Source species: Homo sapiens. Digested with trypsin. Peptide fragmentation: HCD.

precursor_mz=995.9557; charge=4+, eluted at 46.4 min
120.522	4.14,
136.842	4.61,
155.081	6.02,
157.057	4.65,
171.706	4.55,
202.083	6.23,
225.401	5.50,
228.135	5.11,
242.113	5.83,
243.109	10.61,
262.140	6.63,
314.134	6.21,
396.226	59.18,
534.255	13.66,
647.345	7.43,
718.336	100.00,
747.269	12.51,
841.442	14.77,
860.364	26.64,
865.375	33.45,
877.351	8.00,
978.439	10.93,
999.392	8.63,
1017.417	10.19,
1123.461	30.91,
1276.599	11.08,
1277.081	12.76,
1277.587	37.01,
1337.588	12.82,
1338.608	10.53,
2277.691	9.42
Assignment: NQMGDSNISSPGLQPSTQLSNLGSTETLEEM(ox)PSGSQDK - fairly high
Mods: oxidation on M31
Formula: C160H262N46O68S2
Calculated mass: 3979.7899 Da
Mass error: +1.0 ppm
Backbone bonds with an ion: 10 of 37
Protein match: mRNA-decapping enzyme 1A (DCP1A, Q9NPI6)
Measured neutral mass: 3979.794 Da
Stretches of unproven order: N1-Q2, M3-N7, S9-Q14, P15-E26, T27-L28, P32-S33, G34-Q36, D37-K38
Peak identities: 155.081 internal PG | 202.083 internal SN | 228.135 internal NI | 242.113 internal SPG | 243.109 b(2) | 262.140 y(2) | 396.226 internal PGLQ | 534.255 y(5) | 718.336 y(7) | 747.269 b(7) | 860.364 b(8) | 865.375 y(8) | 1123.461 y(10) | 1276.599 y(24)++ | 1337.588 y(12)